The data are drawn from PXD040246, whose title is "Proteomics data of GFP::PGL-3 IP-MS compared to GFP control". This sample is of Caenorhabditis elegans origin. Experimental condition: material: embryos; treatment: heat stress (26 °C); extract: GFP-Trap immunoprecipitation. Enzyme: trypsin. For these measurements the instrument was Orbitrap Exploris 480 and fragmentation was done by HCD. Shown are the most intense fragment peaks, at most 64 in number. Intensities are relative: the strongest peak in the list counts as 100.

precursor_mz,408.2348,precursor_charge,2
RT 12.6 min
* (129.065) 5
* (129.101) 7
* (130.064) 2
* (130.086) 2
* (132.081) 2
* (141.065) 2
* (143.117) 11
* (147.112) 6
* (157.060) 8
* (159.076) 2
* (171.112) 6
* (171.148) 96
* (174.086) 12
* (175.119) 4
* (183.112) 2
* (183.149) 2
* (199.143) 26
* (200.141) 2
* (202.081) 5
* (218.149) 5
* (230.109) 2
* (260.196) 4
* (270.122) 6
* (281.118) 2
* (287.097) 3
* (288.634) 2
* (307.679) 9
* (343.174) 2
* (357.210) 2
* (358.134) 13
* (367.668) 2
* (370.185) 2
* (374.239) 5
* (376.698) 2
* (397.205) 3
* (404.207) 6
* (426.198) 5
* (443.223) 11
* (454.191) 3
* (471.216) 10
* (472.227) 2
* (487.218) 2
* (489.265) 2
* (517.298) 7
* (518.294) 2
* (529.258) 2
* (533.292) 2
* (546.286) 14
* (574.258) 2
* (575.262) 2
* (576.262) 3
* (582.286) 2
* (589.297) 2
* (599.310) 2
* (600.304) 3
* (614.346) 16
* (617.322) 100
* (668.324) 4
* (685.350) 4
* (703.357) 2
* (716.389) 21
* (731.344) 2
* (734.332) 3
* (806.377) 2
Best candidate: VVAGDNIK - 99%
Mods: none | Monoisotopic mass: 814.4549 Da | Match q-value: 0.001 | Organism: Caenorhabditis elegans | Measured neutral mass: 814.455 Da | Order taken from the database: none
Explained peaks:
* (129.065) 5 (internal AG)
* (129.101) 7 (y1-H2O+)
* (130.064) 2 (?)
* (130.086) 2 (y1-NH3+)
* (132.081) 2 (?)
* (141.065) 2 (?)
* (143.117) 11 (internal VA-CO)
* (147.112) 6 (y1+)
* (157.060) 8 (?)
* (159.076) 2 (?)
* (171.112) 6 (internal VA)
* (171.148) 96 (a2+)
* (174.086) 12 (?)
* (175.119) 4 (?)
* (183.112) 2 (?)
* (183.149) 2 (?)
* (199.143) 26 (b2+)
* (200.141) 2 (?)
* (202.081) 5 (?)
* (218.149) 5 (?)
* (230.109) 2 (?)
* (260.196) 4 (y2+)
* (270.122) 6 (?)
* (281.118) 2 (?)
* (287.097) 3 (internal GDN)
* (288.634) 2 (?)
* (307.679) 9 (?)
* (343.174) 2 (?)
* (357.210) 2 (y3-NH3+)
* (358.134) 13 (internal AGDN)
* (367.668) 2 (?)
* (370.185) 2 (?)
* (374.239) 5 (y3+)
* (376.698) 2 (?)
* (397.205) 3 (?)
* (404.207) 6 (?)
* (426.198) 5 (?)
* (443.223) 11 (?)
* (454.191) 3 (?)
* (471.216) 10 (?)
* (472.227) 2 (?)
* (487.218) 2 (?)
* (489.265) 2 (y4+)
* (517.298) 7 (?)
* (518.294) 2 (?)
* (529.258) 2 (y5-NH3+)
* (533.292) 2 (?)
* (546.286) 14 (y5+)
* (574.258) 2 (?)
* (575.262) 2 (?)
* (576.262) 3 (?)
* (582.286) 2 (?)
* (589.297) 2 (?)
* (599.310) 2 (y6-H2O+)
* (600.304) 3 (?)
* (614.346) 16 (?)
* (617.322) 100 (y6+)
* (668.324) 4 (?)
* (685.350) 4 (?)
* (703.357) 2 (?)
* (716.389) 21 (y7+)
* (731.344) 2 (?)
* (734.332) 3 (?)
* (806.377) 2 (?)